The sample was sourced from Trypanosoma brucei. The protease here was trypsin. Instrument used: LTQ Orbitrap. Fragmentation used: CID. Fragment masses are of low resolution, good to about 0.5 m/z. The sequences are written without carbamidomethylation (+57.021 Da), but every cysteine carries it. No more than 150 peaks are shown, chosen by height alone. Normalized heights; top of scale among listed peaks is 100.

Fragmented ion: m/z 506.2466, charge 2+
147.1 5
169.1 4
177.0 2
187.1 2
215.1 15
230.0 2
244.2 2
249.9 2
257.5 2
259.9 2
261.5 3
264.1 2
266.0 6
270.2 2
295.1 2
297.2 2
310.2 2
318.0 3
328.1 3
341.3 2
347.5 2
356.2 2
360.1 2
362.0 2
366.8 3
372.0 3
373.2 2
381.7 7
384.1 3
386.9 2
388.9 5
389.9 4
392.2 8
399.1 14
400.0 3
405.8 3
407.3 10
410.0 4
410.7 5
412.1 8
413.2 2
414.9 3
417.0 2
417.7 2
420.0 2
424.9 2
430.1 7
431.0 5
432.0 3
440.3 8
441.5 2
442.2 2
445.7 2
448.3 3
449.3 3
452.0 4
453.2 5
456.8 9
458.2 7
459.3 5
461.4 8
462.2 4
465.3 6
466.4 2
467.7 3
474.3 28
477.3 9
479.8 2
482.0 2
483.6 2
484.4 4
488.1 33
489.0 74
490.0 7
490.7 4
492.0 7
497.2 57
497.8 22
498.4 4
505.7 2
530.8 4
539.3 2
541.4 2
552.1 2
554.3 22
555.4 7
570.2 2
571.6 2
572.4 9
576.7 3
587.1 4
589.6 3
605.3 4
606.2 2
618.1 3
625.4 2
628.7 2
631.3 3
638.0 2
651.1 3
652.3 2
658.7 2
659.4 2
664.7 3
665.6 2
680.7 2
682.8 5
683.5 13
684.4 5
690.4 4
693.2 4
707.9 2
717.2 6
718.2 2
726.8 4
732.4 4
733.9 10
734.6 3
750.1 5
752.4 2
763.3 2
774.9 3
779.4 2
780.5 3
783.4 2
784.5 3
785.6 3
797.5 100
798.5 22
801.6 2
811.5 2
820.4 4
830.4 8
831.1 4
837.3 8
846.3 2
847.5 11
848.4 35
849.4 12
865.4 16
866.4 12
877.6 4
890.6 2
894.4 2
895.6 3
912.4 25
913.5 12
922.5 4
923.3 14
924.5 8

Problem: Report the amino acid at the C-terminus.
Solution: Lysine, written K.

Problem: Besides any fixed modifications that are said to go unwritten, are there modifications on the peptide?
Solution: Yes; oxidation on M5.

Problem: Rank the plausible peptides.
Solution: {"VDNEM[Oxidation]FLK": "secure, 99%"}

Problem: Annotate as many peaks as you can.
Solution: 147.1 (y1) | 407.3 (y3) | 554.3 (y4) | 683.5 (y5) | 797.5 (y6) | 399.1 (y6^2+) | 912.4 (y7) | 456.8 (y7^2+) | 215.1 (b2) | 458.2 (b4) | 865.4 (b7) | 894.4 (y7-H2O) | 848.4 (b7-NH3) | 187.1 (a2) | 497.2 (precursor-H2O^2+) | 555.4 (y4 M+1) | 684.4 (y5 M+1) | 798.5 (y6 M+1) | 849.4 (b7-NH3 M+1) | 913.5 (y7 M+1)

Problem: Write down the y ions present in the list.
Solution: y1, y3, y4, y5, y6 and y7.